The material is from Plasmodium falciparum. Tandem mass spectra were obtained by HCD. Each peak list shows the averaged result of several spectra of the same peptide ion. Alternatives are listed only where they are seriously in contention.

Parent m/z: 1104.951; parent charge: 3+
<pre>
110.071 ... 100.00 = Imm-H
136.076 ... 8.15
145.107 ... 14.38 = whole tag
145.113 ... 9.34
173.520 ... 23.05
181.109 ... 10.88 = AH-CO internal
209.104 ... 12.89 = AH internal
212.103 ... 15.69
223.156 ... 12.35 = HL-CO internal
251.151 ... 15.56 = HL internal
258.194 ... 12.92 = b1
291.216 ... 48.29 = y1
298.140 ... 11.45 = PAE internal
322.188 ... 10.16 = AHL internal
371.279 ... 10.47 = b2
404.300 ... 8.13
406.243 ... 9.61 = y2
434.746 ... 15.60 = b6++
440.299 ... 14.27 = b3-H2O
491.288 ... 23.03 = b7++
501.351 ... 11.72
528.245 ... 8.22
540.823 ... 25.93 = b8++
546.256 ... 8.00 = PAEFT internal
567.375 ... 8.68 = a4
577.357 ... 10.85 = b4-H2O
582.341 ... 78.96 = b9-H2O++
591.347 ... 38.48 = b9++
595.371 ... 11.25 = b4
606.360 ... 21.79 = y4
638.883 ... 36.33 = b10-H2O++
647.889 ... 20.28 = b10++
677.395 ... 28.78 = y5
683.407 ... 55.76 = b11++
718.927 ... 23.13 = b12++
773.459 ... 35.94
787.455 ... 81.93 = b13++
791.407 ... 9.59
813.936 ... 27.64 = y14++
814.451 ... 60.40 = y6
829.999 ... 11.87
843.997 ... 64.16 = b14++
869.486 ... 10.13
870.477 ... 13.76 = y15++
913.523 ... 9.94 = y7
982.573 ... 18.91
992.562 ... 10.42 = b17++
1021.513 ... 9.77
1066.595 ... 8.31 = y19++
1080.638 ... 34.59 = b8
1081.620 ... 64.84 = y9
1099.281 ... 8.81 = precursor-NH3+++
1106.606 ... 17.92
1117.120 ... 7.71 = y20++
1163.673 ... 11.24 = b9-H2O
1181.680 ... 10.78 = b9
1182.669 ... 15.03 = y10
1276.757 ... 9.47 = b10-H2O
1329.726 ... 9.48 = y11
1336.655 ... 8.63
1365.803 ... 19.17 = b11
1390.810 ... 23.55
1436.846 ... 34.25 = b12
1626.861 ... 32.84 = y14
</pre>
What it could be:
1. (+144.10)-LLSHC(+57.02)LLVTLAAHLPAEFTPAVHASLDK(+144.10) (99%)
Modified residues: an iTRAQ 4-plex tag on the N-terminus, carbamidomethylation on C5 and an iTRAQ 4-plex tag on K28
Formula: C146[13C]6H246N38[15N]2O40S
Calculated mass: 3311.8308 Da
Intensity explained: 84%
Backbone bonds with an ion: 21 of 27
Stretches of unproven order: S3-H4, C5-L6, P15-E17, P20-A21, S25-L26